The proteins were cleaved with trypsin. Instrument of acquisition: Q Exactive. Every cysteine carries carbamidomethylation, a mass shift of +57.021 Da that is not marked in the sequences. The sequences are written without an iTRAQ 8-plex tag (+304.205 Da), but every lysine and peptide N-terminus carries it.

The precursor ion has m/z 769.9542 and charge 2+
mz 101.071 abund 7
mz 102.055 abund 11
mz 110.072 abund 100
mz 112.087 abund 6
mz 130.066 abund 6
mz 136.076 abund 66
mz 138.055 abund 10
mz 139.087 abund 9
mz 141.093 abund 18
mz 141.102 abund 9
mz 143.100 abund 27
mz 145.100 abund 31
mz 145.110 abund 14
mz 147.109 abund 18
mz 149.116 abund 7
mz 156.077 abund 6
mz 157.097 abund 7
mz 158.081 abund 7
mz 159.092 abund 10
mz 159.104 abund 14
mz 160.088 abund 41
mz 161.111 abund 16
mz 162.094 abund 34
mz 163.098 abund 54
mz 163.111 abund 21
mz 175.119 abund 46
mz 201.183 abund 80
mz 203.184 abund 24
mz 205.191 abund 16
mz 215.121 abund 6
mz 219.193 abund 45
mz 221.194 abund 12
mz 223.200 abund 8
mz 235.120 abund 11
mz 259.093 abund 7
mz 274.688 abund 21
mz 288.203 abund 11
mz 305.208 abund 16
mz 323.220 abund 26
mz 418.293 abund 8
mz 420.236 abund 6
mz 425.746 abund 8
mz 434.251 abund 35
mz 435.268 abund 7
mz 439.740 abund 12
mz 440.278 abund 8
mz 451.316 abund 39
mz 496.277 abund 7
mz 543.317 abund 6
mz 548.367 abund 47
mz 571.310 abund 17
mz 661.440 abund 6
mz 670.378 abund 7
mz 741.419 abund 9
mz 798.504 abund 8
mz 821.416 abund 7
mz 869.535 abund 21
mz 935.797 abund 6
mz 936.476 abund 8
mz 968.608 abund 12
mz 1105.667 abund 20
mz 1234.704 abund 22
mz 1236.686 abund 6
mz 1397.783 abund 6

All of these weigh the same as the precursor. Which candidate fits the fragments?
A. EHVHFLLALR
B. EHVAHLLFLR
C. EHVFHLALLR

Choice B (EHVAHLLFLR). Matched b and y ion counts: 9 for A, 14 for B and 9 for C.

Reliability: almost certain, 99%
Peaks accounted for: 102.06 (immonium E), 110.07 (immonium H), 112.09 (immonium R-NH3), 175.12 (y1), 288.20 (y2), 434.25 (b1), 435.27 (y3), 439.74 (b5(2+)), 496.28 (b6(2+)), 543.32 (a2), 571.31 (b2), 661.44 (y5), 670.38 (b3), 741.42 (b4), 798.50 (y6), 869.54 (y7), 968.61 (y8), 1105.67 (y9)